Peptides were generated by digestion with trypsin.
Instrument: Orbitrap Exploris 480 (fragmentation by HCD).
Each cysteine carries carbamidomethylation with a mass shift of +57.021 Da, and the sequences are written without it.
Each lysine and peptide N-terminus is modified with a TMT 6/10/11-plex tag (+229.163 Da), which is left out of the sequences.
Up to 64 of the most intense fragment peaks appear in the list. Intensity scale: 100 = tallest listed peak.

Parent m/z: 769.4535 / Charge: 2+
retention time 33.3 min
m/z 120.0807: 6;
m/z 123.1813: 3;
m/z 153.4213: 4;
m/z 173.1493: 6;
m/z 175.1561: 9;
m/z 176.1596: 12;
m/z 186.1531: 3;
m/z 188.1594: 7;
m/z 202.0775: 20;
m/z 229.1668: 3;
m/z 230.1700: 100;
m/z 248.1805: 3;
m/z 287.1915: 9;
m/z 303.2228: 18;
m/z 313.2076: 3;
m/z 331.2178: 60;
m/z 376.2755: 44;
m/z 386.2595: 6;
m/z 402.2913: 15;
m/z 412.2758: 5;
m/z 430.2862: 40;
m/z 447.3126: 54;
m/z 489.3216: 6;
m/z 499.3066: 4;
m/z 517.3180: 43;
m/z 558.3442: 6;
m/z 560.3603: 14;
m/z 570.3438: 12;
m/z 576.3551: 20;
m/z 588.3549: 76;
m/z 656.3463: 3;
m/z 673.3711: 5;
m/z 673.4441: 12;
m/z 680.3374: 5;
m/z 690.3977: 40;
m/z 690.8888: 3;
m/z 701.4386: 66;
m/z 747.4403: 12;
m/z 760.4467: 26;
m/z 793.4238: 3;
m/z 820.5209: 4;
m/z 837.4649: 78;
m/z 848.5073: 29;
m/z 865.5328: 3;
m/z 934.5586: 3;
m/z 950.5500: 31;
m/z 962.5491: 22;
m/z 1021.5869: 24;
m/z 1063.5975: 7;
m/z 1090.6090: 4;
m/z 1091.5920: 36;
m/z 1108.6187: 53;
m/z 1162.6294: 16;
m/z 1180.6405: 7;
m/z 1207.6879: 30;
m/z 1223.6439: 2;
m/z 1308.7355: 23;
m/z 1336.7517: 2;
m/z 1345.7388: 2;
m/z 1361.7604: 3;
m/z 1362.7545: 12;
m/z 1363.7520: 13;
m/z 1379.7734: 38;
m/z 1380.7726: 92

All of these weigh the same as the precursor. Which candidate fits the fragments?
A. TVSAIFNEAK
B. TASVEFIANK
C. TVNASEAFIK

Candidate A: TVSAIFNEAK. How many b and y ions match? 18 for A, 6 for B and 6 for C.

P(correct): 0.99
Assignments: 376.2755 [y1] | 447.3126 [y2] | 576.3551 [y3] | 690.3977 [y4] | 837.4649 [y5] | 950.5500 [y6] | 1021.5869 [y7] | 1108.6187 [y8] | 1207.6879 [y9] | 331.2178 [b1] | 430.2862 [b2] | 517.3180 [b3] | 588.3549 [b4] | 701.4386 [b5] | 848.5073 [b6] | 962.5491 [b7] | 1091.5920 [b8] | 1162.6294 [b9] | 558.3442 [y3-H2O] | 673.3711 [y4-NH3] | 1090.6090 [y8-H2O] | 412.2758 [b2-H2O] | 499.3066 [b3-H2O] | 570.3438 [b4-H2O] | 303.2228 [a1] | 402.2913 [a2] | 489.3216 [a3] | 560.3603 [a4] | 673.4441 [a5] | 934.5586 [a7] | 1063.5975 [a8] | 760.4467 [parent-H2O²⁺] | 120.0807 [imm. F] | 230.1700 [whole tag]